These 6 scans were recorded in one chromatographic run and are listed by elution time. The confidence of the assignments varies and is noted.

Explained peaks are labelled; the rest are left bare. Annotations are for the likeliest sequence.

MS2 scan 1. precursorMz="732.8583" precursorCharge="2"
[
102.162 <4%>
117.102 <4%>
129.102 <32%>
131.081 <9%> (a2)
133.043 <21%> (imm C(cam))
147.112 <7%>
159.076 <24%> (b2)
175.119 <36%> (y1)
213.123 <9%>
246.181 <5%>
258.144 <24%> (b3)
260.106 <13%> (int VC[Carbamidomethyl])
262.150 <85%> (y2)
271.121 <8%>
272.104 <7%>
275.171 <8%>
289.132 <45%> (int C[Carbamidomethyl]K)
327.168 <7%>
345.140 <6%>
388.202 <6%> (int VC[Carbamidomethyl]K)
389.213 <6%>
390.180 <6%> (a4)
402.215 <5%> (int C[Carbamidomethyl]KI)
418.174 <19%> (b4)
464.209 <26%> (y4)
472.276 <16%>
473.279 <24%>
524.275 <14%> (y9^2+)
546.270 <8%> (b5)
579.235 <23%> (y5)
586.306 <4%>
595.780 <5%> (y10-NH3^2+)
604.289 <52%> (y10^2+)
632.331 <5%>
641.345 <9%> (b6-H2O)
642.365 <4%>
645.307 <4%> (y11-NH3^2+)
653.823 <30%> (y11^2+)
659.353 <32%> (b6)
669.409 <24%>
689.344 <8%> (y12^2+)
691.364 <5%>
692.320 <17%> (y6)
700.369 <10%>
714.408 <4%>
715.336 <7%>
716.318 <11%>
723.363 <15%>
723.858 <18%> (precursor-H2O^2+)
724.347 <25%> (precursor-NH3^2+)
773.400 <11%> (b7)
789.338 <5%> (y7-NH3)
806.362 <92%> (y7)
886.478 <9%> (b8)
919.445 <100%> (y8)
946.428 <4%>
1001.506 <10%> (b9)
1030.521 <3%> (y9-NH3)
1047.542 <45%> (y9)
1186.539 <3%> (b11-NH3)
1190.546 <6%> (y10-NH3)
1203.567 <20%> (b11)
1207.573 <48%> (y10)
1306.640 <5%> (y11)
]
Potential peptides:
1) SAVC[Carbamidomethyl]KINIDSDSR (confidence 0.99)
Elemental formula: C58H101N19O23S
Calculated monoisotopic mass: 1463.7038 Da

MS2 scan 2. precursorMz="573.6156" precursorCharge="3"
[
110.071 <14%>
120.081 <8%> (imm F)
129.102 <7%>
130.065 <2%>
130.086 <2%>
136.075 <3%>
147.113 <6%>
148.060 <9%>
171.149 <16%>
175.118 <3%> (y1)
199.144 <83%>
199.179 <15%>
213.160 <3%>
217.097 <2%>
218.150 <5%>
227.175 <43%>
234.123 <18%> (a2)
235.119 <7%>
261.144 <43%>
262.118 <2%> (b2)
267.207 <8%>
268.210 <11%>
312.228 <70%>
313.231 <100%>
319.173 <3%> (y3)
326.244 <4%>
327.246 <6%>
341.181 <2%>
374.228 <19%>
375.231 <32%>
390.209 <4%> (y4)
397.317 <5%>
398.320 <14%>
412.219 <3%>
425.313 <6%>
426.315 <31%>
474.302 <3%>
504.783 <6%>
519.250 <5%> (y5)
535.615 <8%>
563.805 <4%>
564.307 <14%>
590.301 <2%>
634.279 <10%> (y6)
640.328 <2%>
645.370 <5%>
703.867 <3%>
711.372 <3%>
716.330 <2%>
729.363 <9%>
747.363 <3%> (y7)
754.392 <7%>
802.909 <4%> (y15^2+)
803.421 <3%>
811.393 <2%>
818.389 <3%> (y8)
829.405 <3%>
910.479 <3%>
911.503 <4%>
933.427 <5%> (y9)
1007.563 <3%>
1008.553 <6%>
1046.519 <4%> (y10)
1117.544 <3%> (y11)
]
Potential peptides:
1) NFPDKAIDALDEAGSR (confidence 0.90)
Elemental formula: C73H115N21O27
Calculated monoisotopic mass: 1717.8271 Da

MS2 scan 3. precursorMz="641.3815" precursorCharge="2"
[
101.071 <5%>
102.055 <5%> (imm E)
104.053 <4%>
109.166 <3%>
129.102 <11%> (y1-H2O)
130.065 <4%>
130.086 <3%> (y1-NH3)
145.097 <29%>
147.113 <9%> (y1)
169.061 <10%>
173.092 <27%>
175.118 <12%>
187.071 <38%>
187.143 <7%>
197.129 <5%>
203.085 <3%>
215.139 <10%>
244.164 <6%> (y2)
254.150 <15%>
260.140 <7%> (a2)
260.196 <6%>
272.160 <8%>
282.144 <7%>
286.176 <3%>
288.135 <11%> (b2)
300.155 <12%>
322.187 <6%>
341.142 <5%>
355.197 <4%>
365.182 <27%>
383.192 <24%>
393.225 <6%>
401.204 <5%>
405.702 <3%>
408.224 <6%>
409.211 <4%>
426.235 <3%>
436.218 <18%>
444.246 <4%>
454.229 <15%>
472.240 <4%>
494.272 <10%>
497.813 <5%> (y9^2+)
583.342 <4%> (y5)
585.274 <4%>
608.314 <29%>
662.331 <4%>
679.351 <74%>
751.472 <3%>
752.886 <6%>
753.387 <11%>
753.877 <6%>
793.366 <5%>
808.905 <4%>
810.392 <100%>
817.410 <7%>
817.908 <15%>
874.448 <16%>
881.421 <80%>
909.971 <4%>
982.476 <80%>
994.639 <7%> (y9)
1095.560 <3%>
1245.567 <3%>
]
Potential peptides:
1) TWIGIKPELPK (confidence 0.90)
Elemental formula: C62H100N14O15
Calculated monoisotopic mass: 1280.7493 Da
Apparently also in the isolation window: EGLTAMANTAFR (2+, m/z 641.31): y1 at 175.118 | b2 at 187.071 | b3 at 300.155 | y2 at 322.187 | y3 at 393.225 | b4 at 401.204 | b5 at 472.240 | y4 at 494.272 | y5 at 608.314 | y6 at 679.351 | y7 at 810.392 | y9 at 982.476 | y10 at 1095.560

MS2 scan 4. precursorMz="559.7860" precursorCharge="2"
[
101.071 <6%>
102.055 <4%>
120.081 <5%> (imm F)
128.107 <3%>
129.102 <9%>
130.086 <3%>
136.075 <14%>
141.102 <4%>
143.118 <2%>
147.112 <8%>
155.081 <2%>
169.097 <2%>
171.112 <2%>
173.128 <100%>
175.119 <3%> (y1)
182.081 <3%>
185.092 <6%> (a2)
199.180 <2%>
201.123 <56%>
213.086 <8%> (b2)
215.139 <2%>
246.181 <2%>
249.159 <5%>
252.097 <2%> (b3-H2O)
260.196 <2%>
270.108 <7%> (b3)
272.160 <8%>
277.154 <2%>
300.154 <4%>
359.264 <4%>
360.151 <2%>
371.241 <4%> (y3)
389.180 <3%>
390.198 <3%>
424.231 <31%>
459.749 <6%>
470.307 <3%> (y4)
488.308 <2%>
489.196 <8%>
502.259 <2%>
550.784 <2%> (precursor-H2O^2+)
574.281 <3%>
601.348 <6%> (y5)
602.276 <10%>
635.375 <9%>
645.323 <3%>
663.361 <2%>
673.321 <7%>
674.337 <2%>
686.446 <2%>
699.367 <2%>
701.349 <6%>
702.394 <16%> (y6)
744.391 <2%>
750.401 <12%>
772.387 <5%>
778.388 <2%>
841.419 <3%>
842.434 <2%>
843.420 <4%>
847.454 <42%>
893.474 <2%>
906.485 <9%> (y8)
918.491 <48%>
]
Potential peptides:
1) DPGFTMVPVR (confidence 0.90)
Elemental formula: C50H79N13O14S
Calculated monoisotopic mass: 1117.5590 Da

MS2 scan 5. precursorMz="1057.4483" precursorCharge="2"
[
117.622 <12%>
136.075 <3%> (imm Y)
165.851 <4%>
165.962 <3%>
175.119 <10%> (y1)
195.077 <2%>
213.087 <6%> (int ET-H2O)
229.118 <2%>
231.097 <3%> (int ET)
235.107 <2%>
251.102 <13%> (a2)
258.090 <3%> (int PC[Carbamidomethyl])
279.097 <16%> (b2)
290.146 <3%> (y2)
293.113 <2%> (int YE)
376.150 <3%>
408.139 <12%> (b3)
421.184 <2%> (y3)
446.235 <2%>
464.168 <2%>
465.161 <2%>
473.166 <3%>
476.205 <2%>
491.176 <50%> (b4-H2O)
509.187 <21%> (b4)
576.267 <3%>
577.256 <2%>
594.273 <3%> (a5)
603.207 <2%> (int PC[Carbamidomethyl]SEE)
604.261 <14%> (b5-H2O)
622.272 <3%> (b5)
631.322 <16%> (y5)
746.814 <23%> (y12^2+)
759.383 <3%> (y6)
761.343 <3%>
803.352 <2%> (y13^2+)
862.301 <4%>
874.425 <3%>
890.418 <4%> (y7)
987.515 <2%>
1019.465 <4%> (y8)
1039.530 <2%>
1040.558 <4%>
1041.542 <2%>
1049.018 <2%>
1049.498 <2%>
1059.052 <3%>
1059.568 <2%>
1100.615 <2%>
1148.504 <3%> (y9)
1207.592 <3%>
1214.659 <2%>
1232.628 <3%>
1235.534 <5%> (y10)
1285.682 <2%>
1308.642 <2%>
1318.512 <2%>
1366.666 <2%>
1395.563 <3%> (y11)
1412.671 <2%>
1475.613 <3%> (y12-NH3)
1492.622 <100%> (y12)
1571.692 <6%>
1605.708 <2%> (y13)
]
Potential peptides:
1) DYETIPC[Carbamidomethyl]SEEMQPLMDR (confidence 0.99)
Elemental formula: C87H136N22O33S3
Calculated monoisotopic mass: 2112.8802 Da

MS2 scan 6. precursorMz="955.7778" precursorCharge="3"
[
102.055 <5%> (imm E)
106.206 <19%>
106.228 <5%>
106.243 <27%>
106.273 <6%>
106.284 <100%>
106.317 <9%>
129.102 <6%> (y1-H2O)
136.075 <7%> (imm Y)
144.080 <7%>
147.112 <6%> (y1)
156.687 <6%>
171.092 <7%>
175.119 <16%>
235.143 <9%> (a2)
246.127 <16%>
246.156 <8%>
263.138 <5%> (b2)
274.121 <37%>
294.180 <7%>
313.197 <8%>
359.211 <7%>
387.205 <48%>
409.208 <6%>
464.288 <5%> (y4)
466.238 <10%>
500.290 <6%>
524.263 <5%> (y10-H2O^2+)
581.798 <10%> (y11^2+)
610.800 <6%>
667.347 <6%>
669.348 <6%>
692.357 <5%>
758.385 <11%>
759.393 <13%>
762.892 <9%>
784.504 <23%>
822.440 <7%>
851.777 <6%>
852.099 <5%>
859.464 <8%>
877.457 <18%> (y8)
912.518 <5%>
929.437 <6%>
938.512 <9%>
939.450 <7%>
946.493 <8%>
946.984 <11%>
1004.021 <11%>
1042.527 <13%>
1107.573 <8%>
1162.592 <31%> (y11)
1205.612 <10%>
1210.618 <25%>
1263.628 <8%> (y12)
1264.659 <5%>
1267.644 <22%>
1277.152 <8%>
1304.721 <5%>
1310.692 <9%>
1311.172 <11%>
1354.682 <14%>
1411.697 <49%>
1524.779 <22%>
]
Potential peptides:
1) YVSFDTQSSEETEVTPSTPGQMVFAK (confidence 0.60)
Apparently also in the isolation window: C[Carbamidomethyl]LIIGSGPAGYTAAIYAGR (2+, m/z 955.99): y1 at 175.119 | b2 at 274.121 | b3 at 387.205 | y4 at 466.238 | b4 at 500.290 | y8 at 822.440 | y10 at 1042.527 | y12 at 1210.618 | y13 at 1267.644 | y15 at 1411.697 | y16 at 1524.779

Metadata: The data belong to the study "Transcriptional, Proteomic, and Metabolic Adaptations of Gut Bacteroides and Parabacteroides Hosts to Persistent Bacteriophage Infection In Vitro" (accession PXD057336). The enzyme used for digestion was trypsin. Instrument: Orbitrap Exploris 480; fragmentation: HCD.